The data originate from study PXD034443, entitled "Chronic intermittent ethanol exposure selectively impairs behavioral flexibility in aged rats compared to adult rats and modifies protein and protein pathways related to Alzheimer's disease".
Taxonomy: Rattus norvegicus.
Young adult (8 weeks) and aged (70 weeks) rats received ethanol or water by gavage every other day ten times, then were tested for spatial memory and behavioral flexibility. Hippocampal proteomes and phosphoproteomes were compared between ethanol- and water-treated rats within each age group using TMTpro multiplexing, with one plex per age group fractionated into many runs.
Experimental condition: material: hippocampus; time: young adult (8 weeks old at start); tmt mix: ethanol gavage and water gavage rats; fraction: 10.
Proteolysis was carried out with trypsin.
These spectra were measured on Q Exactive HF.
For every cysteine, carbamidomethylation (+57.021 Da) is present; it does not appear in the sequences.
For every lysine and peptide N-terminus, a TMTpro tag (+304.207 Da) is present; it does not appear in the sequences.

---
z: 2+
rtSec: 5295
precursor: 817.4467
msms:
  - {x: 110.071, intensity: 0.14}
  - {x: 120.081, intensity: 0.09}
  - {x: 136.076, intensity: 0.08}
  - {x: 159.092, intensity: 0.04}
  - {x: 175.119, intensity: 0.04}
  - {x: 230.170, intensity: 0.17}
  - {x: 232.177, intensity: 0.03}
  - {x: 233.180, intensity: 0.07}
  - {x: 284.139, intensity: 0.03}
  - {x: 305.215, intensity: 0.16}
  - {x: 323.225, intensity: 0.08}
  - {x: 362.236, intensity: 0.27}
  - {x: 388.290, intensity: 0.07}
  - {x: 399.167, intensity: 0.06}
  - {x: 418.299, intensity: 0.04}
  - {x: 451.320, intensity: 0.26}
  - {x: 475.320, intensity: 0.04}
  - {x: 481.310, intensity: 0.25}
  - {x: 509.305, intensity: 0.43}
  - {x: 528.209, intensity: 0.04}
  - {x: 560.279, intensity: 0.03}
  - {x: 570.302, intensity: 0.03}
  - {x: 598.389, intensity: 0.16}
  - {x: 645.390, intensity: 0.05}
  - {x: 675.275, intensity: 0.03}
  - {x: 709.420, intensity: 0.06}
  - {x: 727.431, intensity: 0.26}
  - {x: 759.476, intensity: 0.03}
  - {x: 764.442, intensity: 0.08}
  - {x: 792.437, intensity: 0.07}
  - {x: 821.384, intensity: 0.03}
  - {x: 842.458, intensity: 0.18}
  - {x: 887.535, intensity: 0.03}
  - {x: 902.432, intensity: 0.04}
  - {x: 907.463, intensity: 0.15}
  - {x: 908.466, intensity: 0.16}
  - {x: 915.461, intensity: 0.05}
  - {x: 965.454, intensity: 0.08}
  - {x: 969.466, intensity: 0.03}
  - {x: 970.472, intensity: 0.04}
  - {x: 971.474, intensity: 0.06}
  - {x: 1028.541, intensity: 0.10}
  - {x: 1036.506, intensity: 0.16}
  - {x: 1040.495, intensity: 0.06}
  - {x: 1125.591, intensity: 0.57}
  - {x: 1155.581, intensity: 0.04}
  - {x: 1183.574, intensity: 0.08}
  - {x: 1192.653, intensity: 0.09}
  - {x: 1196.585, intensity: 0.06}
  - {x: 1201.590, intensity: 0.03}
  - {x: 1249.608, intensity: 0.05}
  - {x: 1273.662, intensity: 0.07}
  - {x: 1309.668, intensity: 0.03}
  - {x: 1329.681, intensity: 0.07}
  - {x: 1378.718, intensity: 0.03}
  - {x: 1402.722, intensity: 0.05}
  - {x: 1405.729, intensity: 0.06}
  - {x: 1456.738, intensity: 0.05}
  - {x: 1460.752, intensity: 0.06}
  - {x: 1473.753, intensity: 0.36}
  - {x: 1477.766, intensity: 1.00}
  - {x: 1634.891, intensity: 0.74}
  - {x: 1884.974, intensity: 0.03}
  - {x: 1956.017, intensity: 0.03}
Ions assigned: immonium F (120.081), immonium W (159.092), cleaved tag (305.215), b1 (362.236), PWD internal (399.167), y1 (451.320), a2 (481.310), b2 (509.305), PWDE internal (528.209), y2 (598.389), PWDEF internal (675.275), y3-18 (709.420), y3 (727.431), a4 (764.442), b4 (792.437), y4 (842.458), b5 (907.463), b5 isotope (908.466), y5 (1028.541), b6 (1036.506), y6 (1125.591), a7 (1155.581), b7 (1183.574)
Plausible peptides:
* GFPWDEFK (very high)
Theoretical neutral mass: 1632.8797 Da; Explained intensity: 47%; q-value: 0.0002; Taxon: Rattus norvegicus; Precursor neutral mass: 1632.879 Da; Order not fixed by the main ion series: none